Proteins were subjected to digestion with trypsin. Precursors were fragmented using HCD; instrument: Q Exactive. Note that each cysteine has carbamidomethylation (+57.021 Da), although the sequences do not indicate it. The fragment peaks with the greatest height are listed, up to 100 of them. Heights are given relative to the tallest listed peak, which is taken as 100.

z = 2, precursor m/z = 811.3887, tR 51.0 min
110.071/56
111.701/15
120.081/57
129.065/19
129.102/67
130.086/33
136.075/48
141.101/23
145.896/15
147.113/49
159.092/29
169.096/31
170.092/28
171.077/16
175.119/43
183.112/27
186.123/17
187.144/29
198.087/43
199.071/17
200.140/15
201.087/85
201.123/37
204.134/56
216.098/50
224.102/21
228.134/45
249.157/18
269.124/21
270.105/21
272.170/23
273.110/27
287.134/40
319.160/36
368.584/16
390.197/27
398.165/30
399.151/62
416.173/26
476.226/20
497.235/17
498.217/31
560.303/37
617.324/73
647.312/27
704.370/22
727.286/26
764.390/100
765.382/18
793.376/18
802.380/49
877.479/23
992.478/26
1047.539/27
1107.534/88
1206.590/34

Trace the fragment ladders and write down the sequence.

Precursor (2+) at m/z 811.3887: neutral mass 1620.763 Da.

We read the y series from the C-terminus, starting from water plus a proton (19.018):
y1 147.113: +128.095 = K
y2 204.134: +57.021 = G
y3 319.160: +115.026 = D
y4 390.197: +71.037 = A
y6 560.303: +170.106 = a gap (could be A + V, or G + L/I, in either order)
y7 617.324: +57.021 = G
y8 764.390: +147.066 = F
y9 877.479: +113.089 = L/I
y11 1107.534: +230.055 = possibly D + D
y12 1206.590: +99.056 = V
What remains between the final y ion and the whole peptide (MH+)? 415.18 = a gap that this step does not resolve

For the b series, read from the N-terminus and start from a proton (1.007):
b2 216.098: +215.091 = a gap (could be N + T, or Q + S, in either order)
b3 287.134: +71.036 = A
b4 416.173: +129.039 = E

These singly charged ions give only part of the sequence: <gap 215.091>AEV<gap 230.055>LFG<gap 170.106>ADGK. L is written for L/I.

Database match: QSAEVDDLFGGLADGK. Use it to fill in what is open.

The gap of 215.091 is QS, calculated 215.091.
The gap of 230.055 is DD, calculated 230.054.
The gap of 170.106 is GL, calculated 170.106.
Calculated mass 1620.763 Da; observed 1620.763 Da.

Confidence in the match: 0.99
Identified fragments:
- y1 +K, 147.11
- y2 +G, 204.13
- y3 +D, 319.16
- y4 +A, 390.20
- y6 +GL, 560.30
- y7 +G, 617.32
- y8 +F, 764.39
- y9 +L, 877.48
- y11 +DD, 1107.53
- y12 +V, 1206.59
- b2 +QS, 216.10
- b3 +A, 287.13
- b4 +E, 416.17
- y1-H2O, 129.10
- y1-NH3, 130.09
- y2-H2O, 186.12
- b2-H2O, 198.09
- b2-NH3, 199.07
- b3-H2O, 269.12
- b3-NH3, 270.11
- b4-H2O, 398.17
- b4-NH3, 399.15
- b5-H2O, 497.24
- b5-NH3, 498.22
- b7-H2O, 727.29
- p-H2O++, 802.38
- AE internal, 201.09
- GGL internal, 228.13
- Imm-F, 120.08